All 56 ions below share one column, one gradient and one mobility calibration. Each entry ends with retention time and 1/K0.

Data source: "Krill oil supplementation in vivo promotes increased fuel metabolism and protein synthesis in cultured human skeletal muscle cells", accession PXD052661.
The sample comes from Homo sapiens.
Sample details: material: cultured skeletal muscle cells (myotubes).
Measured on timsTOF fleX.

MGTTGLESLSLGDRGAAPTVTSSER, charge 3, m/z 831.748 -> 1/K0 0.955, RT 61.4 min
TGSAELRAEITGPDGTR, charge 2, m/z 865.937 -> 1/K0 1.024, RT 14.3 min
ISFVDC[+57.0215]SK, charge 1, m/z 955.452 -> 1/K0 1.274, RT 17.0 min
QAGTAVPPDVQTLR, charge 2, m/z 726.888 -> 1/K0 0.912, RT 21.9 min
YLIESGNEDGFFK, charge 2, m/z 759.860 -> 1/K0 0.947, RT 33.0 min
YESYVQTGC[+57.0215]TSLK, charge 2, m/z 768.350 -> 1/K0 0.952, RT 18.2 min
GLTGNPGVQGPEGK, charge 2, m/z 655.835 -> 1/K0 0.860, RT 13.3 min
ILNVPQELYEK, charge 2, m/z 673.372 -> 1/K0 0.917, RT 29.6 min
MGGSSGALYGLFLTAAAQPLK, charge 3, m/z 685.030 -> 1/K0 0.893, RT 53.9 min
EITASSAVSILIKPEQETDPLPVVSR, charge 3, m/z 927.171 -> 1/K0 0.929, RT 46.0 min
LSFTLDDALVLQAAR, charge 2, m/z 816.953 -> 1/K0 0.976, RT 49.4 min
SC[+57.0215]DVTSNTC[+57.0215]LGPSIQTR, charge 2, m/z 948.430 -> 1/K0 1.020, RT 21.3 min
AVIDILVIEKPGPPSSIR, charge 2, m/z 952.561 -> 1/K0 1.122, RT 38.7 min
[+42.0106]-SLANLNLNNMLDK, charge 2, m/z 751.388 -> 1/K0 0.949, RT 24.1 min
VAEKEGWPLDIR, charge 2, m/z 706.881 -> 1/K0 0.950, RT 26.3 min
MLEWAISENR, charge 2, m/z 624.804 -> 1/K0 0.865, RT 29.6 min
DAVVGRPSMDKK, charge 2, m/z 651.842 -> 1/K0 0.910, RT 8.4 min
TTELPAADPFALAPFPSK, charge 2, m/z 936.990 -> 1/K0 1.044, RT 48.6 min
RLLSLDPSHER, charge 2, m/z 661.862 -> 1/K0 0.905, RT 14.7 min
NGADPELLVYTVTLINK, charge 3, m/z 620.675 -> 1/K0 0.856, RT 53.5 min
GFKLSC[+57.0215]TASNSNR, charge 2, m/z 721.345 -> 1/K0 0.901, RT 11.6 min
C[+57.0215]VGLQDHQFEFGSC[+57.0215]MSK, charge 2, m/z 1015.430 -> 1/K0 1.068, RT 26.5 min
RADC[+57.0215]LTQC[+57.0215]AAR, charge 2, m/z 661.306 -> 1/K0 0.875, RT 8.1 min
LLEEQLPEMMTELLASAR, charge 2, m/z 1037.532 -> 1/K0 1.103, RT 60.0 min
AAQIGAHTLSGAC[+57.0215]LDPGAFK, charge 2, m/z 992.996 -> 1/K0 1.127, RT 27.9 min
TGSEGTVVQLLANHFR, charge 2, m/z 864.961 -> 1/K0 1.024, RT 32.7 min
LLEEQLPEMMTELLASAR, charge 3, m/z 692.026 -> 1/K0 0.877, RT 59.9 min
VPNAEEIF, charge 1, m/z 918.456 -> 1/K0 1.270, RT 33.4 min
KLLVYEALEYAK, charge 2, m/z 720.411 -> 1/K0 0.972, RT 33.0 min
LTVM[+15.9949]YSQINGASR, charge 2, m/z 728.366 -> 1/K0 0.915, RT 20.0 min
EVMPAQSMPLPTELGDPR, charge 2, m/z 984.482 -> 1/K0 1.064, RT 37.9 min
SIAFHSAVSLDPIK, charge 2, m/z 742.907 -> 1/K0 0.981, RT 29.6 min
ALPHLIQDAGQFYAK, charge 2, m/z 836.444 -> 1/K0 1.022, RT 31.2 min
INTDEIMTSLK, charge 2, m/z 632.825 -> 1/K0 0.902, RT 29.7 min
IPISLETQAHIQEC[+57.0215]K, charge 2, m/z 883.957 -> 1/K0 1.064, RT 23.0 min
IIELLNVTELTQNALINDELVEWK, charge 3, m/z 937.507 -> 1/K0 0.940, RT 61.8 min
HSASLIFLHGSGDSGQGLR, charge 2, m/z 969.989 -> 1/K0 1.128, RT 22.3 min
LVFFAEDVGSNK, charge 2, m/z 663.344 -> 1/K0 0.885, RT 32.7 min
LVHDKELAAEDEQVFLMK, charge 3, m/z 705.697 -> 1/K0 0.910, RT 26.8 min
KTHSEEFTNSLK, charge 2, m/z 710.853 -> 1/K0 0.938, RT 8.6 min
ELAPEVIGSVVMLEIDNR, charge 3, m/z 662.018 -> 1/K0 0.904, RT 56.5 min
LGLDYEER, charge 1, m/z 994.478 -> 1/K0 1.276, RT 18.9 min
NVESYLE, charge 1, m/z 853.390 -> 1/K0 1.227, RT 18.0 min
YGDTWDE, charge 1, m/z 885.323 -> 1/K0 1.226, RT 18.1 min
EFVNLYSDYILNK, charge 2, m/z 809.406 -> 1/K0 0.993, RT 41.3 min
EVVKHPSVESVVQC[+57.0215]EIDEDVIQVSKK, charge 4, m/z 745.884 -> 1/K0 0.882, RT 33.4 min
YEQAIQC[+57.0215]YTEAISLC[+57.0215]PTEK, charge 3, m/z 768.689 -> 1/K0 0.947, RT 35.6 min
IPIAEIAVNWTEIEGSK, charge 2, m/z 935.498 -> 1/K0 1.037, RT 49.6 min
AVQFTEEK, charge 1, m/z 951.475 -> 1/K0 1.272, RT 11.1 min
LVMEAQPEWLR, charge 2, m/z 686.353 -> 1/K0 0.882, RT 33.2 min
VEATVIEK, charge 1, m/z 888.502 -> 1/K0 1.250, RT 11.8 min
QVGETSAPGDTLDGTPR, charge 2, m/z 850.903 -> 1/K0 0.980, RT 17.0 min
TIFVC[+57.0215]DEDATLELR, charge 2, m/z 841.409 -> 1/K0 0.990, RT 35.7 min
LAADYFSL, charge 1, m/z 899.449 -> 1/K0 1.263, RT 42.8 min
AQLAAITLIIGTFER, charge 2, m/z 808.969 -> 1/K0 0.988, RT 59.1 min
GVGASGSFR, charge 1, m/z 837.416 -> 1/K0 1.194, RT 9.3 min